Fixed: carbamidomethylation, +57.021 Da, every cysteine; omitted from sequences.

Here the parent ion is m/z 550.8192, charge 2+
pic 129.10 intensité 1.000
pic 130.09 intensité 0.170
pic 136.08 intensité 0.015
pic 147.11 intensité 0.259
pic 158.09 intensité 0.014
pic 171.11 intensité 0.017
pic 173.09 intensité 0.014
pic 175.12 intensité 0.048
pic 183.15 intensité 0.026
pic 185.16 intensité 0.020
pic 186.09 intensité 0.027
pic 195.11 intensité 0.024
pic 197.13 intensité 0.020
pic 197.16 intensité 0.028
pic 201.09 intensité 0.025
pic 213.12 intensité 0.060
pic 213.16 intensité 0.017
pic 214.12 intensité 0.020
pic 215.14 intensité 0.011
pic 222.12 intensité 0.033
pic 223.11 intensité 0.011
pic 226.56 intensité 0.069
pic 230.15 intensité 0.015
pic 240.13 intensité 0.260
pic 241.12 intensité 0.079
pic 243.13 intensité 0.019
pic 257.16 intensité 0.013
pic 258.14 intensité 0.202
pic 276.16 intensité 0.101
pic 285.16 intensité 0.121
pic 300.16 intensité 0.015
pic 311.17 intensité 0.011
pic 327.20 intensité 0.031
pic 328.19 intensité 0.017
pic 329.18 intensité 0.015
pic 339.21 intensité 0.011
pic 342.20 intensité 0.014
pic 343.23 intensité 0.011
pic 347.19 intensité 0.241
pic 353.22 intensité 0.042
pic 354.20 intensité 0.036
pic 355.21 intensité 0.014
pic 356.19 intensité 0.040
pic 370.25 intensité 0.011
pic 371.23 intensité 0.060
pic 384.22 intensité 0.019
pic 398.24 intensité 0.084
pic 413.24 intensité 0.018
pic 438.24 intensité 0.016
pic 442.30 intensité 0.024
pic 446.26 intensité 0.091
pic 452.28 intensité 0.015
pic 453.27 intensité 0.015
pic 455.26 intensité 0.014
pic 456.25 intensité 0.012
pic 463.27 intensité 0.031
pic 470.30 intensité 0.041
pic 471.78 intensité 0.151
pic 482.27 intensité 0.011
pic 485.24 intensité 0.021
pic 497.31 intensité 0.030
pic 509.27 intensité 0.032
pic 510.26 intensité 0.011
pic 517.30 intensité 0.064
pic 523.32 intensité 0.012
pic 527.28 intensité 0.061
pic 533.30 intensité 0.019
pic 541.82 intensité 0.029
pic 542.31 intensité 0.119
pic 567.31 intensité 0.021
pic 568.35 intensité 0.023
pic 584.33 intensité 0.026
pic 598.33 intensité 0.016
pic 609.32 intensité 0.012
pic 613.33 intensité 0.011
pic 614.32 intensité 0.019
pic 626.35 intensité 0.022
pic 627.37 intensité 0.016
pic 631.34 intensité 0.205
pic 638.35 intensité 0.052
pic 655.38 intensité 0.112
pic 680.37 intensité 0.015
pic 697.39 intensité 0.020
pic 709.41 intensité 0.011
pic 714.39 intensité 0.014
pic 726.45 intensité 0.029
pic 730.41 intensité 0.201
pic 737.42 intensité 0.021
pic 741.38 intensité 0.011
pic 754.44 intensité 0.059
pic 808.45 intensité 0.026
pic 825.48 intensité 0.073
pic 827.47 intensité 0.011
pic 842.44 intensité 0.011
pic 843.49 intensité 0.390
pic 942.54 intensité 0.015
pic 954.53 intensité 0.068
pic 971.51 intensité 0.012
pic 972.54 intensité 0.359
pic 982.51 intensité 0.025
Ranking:
  KELVNAVAEK, 99%
PTMs: none; Elemental formula: C48H85N13O16; Calculated mass: 1099.6237 Da; Explained intensity: 82%; Bond coverage: 9 of 9; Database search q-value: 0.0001; Organism: Fervidobacterium pennivorans; Order not fixed by the main ion series: none
Fragment assignments: y1 (147.11); y2 (276.16); y3 (347.19); y4 (446.26); y5 (517.30); y6 (631.34); y7 (730.41); y8 (843.49); y9 (972.54); b2 (258.14); b3 (371.23); b4 (470.30); b6 (655.38); b6²⁺ (328.19); b7 (754.44); b8 (825.48); b8²⁺ (413.24); b9 (954.53); y1-H2O (129.10); y1-NH3 (130.09); y3-H2O (329.18); y6-H2O (613.33); y6-NH3 (614.32); b2-H2O (240.13); b2-NH3 (241.12); b3-H2O (353.22); b3-NH3 (354.20); b4-NH3 (453.27); b5-NH3 (567.31); b6-NH3 (638.35); b7-NH3 (737.42); b8-NH3 (808.45); a2 (230.15); a3 (343.23); a4 (442.30); a7 (726.45); prec-H2O²⁺ (541.82); prec-NH3²⁺ (542.31); int. NA-CO (158.09); int. AV (171.11); int. AE-CO (173.09); int. LV-CO (185.16); int. NA (186.09); int. AE (201.09); int. LV (213.16); int. VN (214.12); int. EL-CO (215.14); int. EL (243.13); int. VNA (285.16); int. VAE (300.16); int. LVN (327.20); int. ELV (342.20); int. VNAV (384.22); int. LVNA (398.24); int. ELVN (456.25)

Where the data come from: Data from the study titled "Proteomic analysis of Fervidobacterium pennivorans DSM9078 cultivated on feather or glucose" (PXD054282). The specimen is from Fervidobacterium pennivorans DSM 9078. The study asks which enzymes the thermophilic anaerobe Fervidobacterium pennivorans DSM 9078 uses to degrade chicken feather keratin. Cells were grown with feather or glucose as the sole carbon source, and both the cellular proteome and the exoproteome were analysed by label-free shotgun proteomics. The sample: strain: DSM 9078; genome: CP003260. Digestion enzyme: trypsin. Instrument used: Orbitrap Exploris 480.